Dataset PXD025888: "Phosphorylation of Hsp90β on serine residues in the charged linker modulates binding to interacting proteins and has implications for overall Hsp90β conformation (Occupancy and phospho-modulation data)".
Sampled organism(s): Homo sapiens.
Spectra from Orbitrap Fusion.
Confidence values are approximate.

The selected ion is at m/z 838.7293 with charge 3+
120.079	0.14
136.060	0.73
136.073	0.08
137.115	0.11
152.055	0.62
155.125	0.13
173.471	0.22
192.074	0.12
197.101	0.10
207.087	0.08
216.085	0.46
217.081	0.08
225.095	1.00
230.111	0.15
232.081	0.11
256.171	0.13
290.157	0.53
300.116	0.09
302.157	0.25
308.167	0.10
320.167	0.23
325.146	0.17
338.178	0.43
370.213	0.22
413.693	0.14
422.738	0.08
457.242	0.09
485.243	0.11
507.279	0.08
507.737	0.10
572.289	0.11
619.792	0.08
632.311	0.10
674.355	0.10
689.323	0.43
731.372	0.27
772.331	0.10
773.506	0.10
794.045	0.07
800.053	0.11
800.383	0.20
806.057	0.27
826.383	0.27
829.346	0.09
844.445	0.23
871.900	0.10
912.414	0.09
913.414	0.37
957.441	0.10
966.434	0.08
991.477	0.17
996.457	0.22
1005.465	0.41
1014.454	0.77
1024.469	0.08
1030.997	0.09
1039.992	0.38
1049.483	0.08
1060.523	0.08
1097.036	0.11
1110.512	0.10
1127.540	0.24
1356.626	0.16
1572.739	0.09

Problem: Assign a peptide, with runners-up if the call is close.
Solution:
1. HSLPS(+79.97)GLGLSETQITSHGFDNTK(+8.01) [99%]

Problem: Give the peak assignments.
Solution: b_2 (225.095) | y_9 (1014.454) | b_3 (338.178) | y_6 (689.323) | y_20-H3PO4 2+ (1039.992) | y_8 (913.414) | parent-H3PO4 3+ (806.057) | y_7 (826.383) | b_8-H3PO4 (731.372) | y_10 (1127.540) | b_9-H3PO4 (844.445) | b_3-H2O (320.167) | y_9-H2O (996.457) | y_3 (370.213) | y_19-H3PO4 2+ (991.477) | y_12 (1356.626) | int. TQ (230.111) | y_7 2+ (413.693) | y_2-NH3 2+ (120.079) | y_2 (256.171) | y_1 (155.125) | y_4 (485.243) | y_1-H2O (137.115) | a_2 (197.101) | b_7-H3PO4 (674.355) | y_5 (632.311) | y_16 2+ (871.900) | y_9 2+ (507.737) | y_10-NH3 (1110.512) | b_7 (772.331) | y_14 (1572.739) | b_8 (829.346) | b_11-H3PO4 (1060.523) | b_2-H2O (207.087) | int. SE (217.081) | b_9-H3PO4 2+ (422.738) | y_11-NH3 2+ (619.792)

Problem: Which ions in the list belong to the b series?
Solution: b2, b3, b7 and b8.

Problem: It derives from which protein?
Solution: Arfaptin-1 (ARFIP1, P53367), residues 35 to 57.